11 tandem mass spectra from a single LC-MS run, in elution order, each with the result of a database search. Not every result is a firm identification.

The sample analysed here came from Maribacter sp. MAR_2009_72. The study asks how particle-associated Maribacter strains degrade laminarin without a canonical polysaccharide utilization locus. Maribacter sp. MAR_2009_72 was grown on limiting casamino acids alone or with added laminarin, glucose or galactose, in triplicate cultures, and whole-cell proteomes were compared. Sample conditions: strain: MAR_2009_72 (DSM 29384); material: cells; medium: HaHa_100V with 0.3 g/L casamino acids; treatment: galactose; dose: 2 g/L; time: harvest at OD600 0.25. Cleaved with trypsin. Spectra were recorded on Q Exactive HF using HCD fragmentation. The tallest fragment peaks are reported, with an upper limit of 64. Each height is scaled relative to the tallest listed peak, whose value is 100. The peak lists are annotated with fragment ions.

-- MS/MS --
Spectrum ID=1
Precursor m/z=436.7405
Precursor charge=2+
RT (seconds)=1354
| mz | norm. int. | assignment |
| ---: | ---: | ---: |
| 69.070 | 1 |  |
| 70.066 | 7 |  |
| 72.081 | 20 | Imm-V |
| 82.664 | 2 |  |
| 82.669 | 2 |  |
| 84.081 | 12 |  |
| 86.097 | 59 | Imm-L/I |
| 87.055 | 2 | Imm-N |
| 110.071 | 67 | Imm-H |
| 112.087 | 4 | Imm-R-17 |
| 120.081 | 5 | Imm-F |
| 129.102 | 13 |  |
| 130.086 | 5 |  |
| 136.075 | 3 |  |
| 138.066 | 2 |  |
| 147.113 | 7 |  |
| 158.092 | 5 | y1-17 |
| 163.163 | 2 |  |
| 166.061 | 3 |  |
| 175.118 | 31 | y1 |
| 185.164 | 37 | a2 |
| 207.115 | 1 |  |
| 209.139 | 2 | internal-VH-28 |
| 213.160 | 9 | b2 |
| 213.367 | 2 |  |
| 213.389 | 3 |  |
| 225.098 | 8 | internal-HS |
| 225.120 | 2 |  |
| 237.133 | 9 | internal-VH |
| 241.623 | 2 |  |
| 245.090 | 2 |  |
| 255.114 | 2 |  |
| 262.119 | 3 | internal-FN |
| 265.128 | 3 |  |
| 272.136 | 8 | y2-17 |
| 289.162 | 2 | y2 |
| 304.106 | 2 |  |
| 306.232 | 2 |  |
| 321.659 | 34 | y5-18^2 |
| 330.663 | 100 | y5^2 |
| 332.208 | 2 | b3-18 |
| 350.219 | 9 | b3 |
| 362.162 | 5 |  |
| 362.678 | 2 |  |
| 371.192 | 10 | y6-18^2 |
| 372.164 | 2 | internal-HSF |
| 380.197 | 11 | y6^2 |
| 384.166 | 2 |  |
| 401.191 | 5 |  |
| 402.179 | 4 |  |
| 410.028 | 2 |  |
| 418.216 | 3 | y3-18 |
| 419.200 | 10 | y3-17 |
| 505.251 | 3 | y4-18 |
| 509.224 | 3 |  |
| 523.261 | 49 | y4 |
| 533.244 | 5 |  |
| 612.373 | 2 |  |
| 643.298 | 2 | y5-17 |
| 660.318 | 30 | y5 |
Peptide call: IVHSFNR
How sure: good

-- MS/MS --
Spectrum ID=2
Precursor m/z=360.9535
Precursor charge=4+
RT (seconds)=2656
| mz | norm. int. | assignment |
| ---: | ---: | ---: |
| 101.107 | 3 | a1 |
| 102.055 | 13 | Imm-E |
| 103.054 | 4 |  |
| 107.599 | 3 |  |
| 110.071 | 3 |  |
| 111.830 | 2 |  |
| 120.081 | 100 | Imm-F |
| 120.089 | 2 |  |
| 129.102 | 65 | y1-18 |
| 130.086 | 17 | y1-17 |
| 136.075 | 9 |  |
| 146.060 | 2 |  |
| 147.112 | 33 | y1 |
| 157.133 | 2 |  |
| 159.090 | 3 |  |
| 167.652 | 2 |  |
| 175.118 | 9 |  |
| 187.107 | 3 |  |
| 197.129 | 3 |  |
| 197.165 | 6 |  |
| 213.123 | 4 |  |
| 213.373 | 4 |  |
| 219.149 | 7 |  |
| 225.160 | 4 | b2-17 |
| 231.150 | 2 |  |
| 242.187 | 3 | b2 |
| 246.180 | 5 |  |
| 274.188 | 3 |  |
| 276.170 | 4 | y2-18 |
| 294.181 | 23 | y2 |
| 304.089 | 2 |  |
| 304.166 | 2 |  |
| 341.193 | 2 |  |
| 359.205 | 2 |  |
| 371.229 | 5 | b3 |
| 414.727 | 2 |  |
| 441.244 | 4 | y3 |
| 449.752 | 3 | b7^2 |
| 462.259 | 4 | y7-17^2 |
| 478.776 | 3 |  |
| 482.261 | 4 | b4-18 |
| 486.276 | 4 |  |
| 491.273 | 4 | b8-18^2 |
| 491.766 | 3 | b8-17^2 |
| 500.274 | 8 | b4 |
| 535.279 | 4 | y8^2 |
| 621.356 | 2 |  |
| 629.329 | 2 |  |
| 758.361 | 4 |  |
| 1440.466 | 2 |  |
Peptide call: KIEELRETFFK picked at isotope +1
How sure: firm

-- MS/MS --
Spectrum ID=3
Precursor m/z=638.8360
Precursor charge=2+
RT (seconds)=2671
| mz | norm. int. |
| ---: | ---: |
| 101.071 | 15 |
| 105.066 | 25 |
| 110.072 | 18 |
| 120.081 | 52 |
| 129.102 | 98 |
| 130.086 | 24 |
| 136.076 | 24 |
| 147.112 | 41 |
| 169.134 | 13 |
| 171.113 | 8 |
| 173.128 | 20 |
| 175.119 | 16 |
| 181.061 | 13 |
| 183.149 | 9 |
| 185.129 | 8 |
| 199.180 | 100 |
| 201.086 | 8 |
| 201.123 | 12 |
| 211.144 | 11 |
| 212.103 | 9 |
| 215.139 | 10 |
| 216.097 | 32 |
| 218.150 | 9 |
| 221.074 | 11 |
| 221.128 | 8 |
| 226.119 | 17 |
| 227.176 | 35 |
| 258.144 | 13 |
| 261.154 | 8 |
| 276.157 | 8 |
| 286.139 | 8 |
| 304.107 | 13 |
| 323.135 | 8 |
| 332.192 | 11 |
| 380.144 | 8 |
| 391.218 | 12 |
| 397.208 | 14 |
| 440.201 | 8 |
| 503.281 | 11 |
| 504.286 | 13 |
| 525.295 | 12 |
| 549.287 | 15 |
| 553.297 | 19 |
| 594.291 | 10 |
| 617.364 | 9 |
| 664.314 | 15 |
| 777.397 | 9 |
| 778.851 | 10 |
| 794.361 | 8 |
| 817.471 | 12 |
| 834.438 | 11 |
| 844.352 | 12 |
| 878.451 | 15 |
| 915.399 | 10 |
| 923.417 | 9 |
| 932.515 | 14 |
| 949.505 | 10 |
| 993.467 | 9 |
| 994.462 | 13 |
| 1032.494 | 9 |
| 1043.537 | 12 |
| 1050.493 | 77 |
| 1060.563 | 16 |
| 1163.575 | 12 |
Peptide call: unknown

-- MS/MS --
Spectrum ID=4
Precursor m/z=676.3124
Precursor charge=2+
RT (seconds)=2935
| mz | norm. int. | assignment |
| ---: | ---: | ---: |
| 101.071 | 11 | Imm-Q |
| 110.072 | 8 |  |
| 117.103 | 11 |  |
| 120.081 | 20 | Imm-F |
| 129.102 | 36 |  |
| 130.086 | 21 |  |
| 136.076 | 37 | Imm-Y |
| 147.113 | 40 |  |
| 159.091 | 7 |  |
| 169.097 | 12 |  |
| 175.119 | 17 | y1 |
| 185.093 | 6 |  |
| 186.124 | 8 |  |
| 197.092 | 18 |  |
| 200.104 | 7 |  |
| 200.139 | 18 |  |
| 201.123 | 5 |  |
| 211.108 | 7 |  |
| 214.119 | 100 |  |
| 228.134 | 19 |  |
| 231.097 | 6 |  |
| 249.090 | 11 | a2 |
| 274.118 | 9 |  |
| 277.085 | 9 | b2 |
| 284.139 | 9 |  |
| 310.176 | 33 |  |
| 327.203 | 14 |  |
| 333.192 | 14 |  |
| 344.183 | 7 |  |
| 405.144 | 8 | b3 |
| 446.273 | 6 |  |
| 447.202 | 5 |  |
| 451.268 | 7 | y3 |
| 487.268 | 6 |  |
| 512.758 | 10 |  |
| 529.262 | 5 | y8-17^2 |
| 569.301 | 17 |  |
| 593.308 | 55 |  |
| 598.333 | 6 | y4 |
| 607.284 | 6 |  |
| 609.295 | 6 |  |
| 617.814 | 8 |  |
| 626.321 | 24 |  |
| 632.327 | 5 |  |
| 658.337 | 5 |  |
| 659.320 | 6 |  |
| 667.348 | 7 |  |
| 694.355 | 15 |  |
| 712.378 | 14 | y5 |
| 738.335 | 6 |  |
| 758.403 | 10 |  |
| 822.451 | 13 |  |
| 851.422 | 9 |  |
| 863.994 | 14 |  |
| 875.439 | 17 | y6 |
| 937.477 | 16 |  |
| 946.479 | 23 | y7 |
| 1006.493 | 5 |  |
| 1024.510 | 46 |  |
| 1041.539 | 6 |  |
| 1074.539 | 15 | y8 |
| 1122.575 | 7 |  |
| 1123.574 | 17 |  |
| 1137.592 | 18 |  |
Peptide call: M[Oxidation]EQAYNFYLR picked at isotope +1
How sure: firm

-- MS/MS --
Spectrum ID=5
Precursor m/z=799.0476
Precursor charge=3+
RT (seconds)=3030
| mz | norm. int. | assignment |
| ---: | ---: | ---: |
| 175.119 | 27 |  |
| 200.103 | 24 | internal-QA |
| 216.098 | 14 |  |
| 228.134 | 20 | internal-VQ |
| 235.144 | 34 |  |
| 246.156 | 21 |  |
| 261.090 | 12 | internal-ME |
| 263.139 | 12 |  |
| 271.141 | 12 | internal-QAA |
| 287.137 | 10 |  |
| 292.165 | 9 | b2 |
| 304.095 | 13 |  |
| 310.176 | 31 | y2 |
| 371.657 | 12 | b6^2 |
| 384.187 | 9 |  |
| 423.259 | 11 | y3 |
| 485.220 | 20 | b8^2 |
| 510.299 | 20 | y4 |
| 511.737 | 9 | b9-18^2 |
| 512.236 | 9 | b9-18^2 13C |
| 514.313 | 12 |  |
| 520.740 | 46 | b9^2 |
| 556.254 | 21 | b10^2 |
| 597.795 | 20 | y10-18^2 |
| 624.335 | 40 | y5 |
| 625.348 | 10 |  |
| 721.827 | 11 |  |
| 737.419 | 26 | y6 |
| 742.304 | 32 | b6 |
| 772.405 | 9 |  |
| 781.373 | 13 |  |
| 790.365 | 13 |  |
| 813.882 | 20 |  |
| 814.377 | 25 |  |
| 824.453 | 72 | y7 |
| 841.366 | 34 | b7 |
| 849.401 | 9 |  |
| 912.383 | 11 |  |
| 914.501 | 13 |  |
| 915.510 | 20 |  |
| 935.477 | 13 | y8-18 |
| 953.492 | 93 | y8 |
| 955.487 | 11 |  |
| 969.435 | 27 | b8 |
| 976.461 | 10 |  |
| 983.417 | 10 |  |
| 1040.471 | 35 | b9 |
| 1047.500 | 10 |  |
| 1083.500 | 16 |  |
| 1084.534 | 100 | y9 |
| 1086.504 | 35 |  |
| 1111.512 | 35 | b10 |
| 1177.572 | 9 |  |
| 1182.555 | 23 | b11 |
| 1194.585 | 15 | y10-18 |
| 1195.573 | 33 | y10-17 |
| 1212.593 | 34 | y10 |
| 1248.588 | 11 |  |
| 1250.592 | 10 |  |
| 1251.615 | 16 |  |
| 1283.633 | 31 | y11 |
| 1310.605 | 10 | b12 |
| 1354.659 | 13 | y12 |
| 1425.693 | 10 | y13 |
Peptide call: KYSSEM[Oxidation]VQAAAQMESLNSLYK picked at isotope +1
How sure: firm

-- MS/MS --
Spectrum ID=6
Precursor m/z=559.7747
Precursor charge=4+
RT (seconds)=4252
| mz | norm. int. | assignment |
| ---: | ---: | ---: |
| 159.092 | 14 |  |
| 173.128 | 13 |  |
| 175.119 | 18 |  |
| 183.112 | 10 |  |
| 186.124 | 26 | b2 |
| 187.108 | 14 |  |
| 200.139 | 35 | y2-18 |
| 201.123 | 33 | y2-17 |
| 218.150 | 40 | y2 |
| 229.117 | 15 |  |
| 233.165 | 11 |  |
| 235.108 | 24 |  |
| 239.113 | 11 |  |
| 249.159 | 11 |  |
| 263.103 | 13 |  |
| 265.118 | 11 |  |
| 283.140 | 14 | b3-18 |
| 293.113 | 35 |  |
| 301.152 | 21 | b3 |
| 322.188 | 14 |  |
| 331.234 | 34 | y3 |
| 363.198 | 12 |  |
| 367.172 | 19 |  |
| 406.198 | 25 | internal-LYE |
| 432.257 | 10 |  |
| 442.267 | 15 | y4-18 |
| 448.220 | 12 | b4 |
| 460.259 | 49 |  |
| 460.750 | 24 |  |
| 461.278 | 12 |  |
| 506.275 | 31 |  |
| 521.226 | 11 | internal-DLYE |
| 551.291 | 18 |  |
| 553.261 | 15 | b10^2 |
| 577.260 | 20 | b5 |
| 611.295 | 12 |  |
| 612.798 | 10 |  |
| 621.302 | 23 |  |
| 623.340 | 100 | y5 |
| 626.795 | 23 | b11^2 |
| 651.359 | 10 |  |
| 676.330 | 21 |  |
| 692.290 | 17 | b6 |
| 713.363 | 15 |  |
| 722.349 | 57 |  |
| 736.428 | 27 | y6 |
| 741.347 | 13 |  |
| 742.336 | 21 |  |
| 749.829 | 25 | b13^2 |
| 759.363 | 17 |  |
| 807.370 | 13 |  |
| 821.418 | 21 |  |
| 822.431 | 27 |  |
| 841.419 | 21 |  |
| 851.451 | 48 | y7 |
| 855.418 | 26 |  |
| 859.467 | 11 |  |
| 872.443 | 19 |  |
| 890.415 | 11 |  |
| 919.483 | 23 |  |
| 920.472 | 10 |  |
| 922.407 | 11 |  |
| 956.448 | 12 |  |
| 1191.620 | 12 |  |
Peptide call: GKDFEN[Deamidated]GKLDFMDLYEIAK picked at isotope +2
How sure: good

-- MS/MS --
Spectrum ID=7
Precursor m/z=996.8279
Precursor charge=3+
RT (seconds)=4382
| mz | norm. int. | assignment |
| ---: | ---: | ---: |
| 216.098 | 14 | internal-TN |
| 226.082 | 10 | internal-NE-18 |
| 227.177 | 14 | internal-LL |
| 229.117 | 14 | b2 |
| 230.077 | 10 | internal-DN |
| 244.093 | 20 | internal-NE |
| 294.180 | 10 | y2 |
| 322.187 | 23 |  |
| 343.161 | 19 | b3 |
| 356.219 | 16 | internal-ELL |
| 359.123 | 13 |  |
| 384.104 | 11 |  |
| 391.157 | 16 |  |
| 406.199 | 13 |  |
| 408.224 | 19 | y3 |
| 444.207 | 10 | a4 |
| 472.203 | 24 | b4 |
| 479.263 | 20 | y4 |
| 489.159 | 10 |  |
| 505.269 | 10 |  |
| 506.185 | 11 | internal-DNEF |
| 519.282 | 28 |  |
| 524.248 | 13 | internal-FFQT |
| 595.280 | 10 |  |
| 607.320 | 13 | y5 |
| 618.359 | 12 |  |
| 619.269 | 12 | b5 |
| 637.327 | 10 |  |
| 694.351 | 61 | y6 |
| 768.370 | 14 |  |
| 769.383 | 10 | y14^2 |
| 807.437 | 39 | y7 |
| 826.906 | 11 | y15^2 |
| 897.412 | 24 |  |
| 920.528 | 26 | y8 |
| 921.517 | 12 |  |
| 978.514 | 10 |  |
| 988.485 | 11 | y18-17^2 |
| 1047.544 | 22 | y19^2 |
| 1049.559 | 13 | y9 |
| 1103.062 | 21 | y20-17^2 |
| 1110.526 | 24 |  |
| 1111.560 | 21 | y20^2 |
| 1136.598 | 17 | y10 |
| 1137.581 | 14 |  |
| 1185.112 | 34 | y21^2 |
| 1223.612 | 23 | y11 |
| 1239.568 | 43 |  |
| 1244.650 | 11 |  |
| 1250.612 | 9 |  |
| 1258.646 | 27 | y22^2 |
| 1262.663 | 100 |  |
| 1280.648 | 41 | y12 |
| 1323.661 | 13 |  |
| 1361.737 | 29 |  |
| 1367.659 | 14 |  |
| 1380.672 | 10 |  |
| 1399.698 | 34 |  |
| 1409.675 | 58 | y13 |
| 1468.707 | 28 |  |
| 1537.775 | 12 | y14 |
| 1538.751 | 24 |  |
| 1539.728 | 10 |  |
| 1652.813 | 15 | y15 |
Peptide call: LDNEFFQTNLLDKEGSSELLSQANFK picked at isotope +1
How sure: firm

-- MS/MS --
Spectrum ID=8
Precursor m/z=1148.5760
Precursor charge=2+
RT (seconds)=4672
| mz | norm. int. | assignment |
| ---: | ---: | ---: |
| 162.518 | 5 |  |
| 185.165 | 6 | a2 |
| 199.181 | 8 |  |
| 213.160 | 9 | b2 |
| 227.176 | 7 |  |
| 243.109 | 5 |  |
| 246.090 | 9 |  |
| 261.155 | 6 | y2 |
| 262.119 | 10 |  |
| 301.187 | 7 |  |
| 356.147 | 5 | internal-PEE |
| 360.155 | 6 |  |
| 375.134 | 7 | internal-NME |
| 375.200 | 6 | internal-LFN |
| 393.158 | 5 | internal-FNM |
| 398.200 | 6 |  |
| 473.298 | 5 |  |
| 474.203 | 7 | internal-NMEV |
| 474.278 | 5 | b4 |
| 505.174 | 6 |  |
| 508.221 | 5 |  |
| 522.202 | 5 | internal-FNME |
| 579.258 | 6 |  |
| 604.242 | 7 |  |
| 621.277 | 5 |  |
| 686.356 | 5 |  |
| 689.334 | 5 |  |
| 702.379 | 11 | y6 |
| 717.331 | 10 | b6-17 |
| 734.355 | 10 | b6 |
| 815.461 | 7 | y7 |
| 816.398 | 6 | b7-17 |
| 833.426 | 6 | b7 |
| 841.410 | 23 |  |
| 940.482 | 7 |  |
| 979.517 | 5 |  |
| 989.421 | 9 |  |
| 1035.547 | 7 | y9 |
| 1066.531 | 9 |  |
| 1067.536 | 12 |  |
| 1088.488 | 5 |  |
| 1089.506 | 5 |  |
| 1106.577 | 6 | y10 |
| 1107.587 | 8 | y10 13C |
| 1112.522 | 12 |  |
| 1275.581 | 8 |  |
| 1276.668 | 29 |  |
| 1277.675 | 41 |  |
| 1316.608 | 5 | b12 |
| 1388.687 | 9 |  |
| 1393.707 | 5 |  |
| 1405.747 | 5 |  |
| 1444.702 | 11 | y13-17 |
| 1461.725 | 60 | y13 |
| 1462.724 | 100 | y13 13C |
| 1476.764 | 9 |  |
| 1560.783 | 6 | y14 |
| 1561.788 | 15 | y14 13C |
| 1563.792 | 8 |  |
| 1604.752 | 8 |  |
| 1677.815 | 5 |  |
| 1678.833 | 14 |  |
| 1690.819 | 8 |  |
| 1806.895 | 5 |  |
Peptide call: VLFNMEVPEEAGYINDVLNK picked at isotope +2
How sure: firm

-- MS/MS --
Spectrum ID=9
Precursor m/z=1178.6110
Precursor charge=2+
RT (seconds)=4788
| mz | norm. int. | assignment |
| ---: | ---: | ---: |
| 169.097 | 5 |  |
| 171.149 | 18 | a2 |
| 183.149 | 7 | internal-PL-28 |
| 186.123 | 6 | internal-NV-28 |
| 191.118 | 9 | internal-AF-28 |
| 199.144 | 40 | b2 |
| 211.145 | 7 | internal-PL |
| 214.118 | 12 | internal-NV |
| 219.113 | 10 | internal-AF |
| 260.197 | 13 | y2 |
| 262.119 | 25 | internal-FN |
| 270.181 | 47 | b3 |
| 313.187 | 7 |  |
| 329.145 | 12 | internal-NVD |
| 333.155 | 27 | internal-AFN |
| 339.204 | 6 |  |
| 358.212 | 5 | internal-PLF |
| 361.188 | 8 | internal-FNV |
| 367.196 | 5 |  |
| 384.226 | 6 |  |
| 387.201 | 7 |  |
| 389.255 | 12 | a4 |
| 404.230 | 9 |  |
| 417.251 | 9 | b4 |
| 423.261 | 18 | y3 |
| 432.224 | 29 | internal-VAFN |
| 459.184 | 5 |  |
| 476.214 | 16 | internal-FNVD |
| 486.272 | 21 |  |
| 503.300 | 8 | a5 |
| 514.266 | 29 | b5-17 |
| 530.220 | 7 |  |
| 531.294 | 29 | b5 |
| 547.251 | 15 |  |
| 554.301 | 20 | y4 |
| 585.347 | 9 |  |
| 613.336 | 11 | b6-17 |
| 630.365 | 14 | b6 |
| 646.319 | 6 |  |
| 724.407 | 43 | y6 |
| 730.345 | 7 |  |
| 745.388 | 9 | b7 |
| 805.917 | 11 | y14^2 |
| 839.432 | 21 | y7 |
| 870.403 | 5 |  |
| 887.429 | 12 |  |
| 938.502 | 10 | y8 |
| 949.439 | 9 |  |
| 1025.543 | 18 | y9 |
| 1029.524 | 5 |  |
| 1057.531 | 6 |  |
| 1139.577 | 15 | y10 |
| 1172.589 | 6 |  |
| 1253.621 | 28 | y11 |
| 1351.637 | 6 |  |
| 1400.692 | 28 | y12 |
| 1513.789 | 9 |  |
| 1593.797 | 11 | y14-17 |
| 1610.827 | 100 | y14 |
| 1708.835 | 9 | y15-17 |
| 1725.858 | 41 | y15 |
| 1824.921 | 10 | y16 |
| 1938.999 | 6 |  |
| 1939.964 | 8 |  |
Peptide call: VVAFNVDPLFNNSVDGLMYIK picked at isotope +1
How sure: firm

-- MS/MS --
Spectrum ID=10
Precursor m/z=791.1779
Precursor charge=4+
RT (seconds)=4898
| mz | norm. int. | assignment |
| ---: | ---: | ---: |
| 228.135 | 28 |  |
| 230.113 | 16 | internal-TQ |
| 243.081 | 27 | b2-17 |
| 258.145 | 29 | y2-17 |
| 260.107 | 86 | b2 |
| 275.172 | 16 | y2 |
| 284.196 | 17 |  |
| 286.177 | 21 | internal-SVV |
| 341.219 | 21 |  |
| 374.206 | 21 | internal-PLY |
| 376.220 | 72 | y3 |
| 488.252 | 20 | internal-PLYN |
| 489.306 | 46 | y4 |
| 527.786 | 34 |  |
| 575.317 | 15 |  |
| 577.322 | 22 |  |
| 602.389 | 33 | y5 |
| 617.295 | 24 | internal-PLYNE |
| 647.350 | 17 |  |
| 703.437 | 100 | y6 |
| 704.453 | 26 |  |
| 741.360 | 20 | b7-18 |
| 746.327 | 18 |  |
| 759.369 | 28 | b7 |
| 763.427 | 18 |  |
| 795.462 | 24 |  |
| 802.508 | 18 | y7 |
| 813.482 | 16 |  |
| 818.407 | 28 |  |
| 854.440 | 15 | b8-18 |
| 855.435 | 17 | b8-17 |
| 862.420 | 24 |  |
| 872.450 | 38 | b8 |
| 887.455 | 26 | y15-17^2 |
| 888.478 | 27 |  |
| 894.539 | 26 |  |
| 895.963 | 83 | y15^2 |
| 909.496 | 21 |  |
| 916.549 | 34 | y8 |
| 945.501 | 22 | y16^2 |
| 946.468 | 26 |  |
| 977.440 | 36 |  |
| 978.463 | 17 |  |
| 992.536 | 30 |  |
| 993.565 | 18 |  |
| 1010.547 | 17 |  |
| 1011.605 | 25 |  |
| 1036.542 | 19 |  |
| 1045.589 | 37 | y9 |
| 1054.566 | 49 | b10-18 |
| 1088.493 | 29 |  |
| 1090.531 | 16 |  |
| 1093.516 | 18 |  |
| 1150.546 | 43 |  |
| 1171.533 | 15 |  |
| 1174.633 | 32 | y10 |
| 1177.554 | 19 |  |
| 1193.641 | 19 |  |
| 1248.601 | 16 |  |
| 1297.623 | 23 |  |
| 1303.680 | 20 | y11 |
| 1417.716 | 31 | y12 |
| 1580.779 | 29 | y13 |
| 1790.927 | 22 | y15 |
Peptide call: MQPITTSLLSVVVPLYNEEENVTLLTQK picked at isotope +2
How sure: firm

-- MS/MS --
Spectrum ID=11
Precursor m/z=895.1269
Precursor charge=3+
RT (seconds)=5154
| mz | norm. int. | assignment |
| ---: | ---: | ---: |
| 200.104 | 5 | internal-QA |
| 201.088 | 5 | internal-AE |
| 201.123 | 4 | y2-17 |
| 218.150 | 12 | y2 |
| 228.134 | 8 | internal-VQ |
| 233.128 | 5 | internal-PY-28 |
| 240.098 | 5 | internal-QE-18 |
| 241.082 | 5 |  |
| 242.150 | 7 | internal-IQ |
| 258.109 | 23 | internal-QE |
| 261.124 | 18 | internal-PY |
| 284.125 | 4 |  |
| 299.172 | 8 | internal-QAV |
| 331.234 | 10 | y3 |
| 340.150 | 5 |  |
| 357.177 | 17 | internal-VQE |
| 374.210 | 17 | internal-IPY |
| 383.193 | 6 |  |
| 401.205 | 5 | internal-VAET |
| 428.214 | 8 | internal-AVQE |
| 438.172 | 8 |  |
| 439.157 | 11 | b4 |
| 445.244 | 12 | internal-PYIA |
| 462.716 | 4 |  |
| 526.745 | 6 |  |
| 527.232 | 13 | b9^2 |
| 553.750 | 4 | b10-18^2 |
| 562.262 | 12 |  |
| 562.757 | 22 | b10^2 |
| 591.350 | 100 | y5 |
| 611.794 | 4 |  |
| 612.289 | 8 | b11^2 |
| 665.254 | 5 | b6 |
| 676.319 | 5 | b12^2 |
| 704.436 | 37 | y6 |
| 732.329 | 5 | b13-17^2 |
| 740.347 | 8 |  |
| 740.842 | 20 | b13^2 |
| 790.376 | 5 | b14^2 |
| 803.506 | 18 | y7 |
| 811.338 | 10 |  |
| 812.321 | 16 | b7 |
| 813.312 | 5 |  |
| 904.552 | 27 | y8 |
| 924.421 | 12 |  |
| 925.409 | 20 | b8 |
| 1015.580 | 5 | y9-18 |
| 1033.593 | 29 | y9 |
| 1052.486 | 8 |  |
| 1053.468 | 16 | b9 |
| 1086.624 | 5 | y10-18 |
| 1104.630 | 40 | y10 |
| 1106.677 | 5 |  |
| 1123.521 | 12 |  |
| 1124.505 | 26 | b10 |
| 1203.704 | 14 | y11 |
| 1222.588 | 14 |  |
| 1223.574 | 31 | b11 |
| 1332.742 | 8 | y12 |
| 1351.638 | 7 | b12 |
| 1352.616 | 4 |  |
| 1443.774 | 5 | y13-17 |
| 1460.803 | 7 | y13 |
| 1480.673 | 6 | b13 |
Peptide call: N[Deamidated]GHEPEFIQAVQEVAETVIPYIAK
How sure: good